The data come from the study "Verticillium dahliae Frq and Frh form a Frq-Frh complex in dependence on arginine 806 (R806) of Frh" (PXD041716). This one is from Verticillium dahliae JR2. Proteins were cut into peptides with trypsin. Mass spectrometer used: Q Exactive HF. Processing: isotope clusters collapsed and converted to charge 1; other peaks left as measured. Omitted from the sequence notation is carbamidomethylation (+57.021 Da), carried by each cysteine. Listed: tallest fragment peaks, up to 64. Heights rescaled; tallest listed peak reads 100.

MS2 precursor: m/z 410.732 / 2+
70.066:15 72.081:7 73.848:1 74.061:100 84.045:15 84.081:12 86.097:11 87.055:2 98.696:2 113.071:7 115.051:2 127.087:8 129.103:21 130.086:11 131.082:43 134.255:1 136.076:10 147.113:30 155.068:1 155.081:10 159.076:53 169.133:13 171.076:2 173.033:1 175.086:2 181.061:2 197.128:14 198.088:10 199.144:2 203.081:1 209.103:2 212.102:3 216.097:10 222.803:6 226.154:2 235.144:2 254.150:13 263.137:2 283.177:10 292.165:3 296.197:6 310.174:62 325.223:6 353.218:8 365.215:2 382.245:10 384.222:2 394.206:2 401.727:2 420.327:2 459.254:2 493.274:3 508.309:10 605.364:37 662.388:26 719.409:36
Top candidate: TGGPVVYK - 0.99
Mods: none | Formula: C38H61N9O11 | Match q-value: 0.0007 | Protein's organism: Verticillium dahliae | Observed mass: 819.449 Da
Peak annotations:
70.066 15 imm. P
72.081 7 imm. V
73.848 1 unassigned
74.061 100 a(1)+
84.045 15 unassigned
84.081 12 imm. K-NH3
86.097 11 unassigned
87.055 2 int. GG-CO
98.696 2 unassigned
113.071 7 unassigned
115.051 2 int. GG
127.087 8 int. GP-CO
129.103 21 y(1)-H2O+
130.086 11 y(1)-NH3+
131.082 43 a(2)+
134.255 1 unassigned
136.076 10 imm. Y
147.113 30 y(1)+
155.068 1 unassigned
155.081 10 int. GP
159.076 53 b(2)+
169.133 13 int. PV-CO
171.076 2 unassigned
173.033 1 unassigned
175.086 2 unassigned
181.061 2 unassigned
197.128 14 int. PV
198.088 10 b(3)-H2O+
199.144 2 int. VV
203.081 1 unassigned
209.103 2 unassigned
212.102 3 int. GGP
216.097 10 b(3)+
222.803 6 unassigned
226.154 2 unassigned
235.144 2 int. VY-CO
254.150 13 int. GPV
263.137 2 int. VY
283.177 10 unassigned
292.165 3 y(2)-H2O+
296.197 6 int. PVV
310.174 62 y(2)+
325.223 6 unassigned
353.218 8 int. GPVV
365.215 2 unassigned
382.245 10 unassigned
384.222 2 unassigned
394.206 2 b(5)-H2O+
401.727 2 p-H2O++
420.327 2 unassigned
459.254 2 unassigned
493.274 3 b(6)-H2O+
508.309 10 y(4)+
605.364 37 y(5)+
662.388 26 y(6)+
719.409 36 y(7)+